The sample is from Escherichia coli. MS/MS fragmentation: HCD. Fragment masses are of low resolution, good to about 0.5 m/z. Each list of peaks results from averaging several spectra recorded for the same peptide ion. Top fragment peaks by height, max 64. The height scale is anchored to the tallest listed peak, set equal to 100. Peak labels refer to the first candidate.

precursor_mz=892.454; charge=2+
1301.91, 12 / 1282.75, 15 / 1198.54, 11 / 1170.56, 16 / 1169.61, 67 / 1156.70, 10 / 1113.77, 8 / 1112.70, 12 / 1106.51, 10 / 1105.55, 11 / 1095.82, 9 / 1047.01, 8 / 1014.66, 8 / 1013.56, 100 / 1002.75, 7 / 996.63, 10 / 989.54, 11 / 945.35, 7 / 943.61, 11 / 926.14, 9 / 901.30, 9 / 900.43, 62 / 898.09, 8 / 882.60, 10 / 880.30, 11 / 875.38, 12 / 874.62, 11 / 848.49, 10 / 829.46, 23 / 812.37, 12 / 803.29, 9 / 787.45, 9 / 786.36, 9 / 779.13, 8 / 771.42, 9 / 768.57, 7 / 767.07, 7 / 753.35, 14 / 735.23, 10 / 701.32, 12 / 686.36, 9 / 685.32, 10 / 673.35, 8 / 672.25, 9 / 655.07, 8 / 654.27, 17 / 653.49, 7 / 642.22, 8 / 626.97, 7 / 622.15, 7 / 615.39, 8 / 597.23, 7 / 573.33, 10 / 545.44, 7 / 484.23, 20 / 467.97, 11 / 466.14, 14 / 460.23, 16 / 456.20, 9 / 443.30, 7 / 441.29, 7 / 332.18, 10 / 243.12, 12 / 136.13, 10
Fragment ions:
b2 243.12
y3 332.18
y4-NH3 443.30
y4 460.23
b5-H2O 484.23
y5 573.33
b6-H2O 597.23
b6 615.39
b7-H2O 654.27
b7 672.25
y13 2+ 685.32
y6 701.32
b8-H2O 753.35
y15 2+ or b8 771.42
y7-NH3 812.37
y7 829.46
y8 900.43
y8 iso1 901.30
y9 1013.56
y9 iso1 1014.66
y10 1112.70
y10 iso1 1113.77
y11 1169.61
y11 iso1 1170.56
y12 1282.75
Likeliest peptide: E(-18.01)MN(+0.98)GSLGVLAQQLQNAK (0.99)
Modifications: cyclisation to pyroglutamate on E1 and deamidation on N3
Explained intensity: 58%
Cleavages seen: 12 of 16
Organism: Escherichia coli
Residues whose order the peaks leave open: E1-M2, N3-G4, N15-K17